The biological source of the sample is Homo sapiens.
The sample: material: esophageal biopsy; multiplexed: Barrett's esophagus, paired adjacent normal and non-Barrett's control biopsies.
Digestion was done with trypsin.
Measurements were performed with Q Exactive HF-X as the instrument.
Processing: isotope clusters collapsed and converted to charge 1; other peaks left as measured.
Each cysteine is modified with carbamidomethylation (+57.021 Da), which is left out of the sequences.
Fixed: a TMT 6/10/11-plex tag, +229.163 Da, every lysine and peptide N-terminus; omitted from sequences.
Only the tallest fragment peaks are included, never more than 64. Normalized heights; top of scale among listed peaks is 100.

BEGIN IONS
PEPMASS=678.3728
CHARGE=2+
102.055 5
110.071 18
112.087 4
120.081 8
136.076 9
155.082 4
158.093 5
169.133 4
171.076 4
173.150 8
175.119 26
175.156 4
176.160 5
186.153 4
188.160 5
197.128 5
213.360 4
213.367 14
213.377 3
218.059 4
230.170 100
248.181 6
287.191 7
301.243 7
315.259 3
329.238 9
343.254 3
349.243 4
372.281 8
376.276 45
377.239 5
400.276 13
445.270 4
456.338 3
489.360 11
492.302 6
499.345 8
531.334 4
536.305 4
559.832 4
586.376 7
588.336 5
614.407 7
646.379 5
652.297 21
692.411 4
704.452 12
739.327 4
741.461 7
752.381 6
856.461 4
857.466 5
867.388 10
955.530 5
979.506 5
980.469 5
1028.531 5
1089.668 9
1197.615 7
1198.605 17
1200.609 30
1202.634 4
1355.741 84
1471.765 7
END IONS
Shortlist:
- FCDSQLK - 0.95
Elemental formula: C54[13C]8H100N12[15N]2O17S
Error: -0.8 ppm
Share of listed intensity explained: 47%
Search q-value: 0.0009
Source protein: Ubiquitin carboxyl-terminal hydrolase 54 (USP54, Q70EL1)
Position in protein: 1269-1275
Neutral mass: 1354.731 Da
Peak labels:
120.08  immonium F
230.17  cleaved tag
349.24  a1
376.28  y1
377.24  b1
489.36  y2
652.30  b3
704.45  y4
739.33  b4
867.39  b5
979.51  y6
980.47  b6
1355.74  p